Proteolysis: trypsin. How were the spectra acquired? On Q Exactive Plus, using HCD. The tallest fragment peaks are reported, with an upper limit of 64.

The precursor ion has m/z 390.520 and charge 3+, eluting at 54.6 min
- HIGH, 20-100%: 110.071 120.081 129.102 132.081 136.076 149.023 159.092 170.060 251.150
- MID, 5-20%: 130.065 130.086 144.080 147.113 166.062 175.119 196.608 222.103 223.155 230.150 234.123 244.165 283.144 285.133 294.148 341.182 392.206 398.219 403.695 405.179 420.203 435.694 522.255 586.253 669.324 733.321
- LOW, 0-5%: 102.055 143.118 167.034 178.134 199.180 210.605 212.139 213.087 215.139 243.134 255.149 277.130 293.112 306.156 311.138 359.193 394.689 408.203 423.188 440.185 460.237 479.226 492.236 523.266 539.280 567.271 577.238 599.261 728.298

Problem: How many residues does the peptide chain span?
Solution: Its length is 8 residues.

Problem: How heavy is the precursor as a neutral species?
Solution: 1168.538 Da, calculated as (m/z − 1.00728) × 3.

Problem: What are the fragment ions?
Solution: y1 (147.113); y2 (294.148); y3 (423.188); y4 (586.253); y5 (733.321); y6++ (435.694); y7++ (492.236); y1-H2O (129.102); y1-NH3 (130.086); y2-CH4SO (230.150); y3-CH4SO (359.193); y3-H2O (405.179); y4-CH4SO (522.255); y5-CH4SO (669.324); y6-CH4SO++ (403.695); y7-CH4SO++ (460.237); int(LHF) (398.219); int(HFYE) (577.238); Imm-E (102.055); Imm-H (110.071); Imm-F (120.081); Imm-Y (136.076); Imm-W (159.092)

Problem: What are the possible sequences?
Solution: WLHFYEM(ox)K
Certainty: almost certain, 99%

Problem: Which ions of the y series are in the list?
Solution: y1, y2, y3, y4, y5, y6 and y7.

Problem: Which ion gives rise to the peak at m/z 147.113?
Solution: m/z 147.113, ion y1, the last residue (K), charge 1+.

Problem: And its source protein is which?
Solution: Ester hydrolase C11orf54 (C11orf54, Q9H0W9), residues 237 to 244.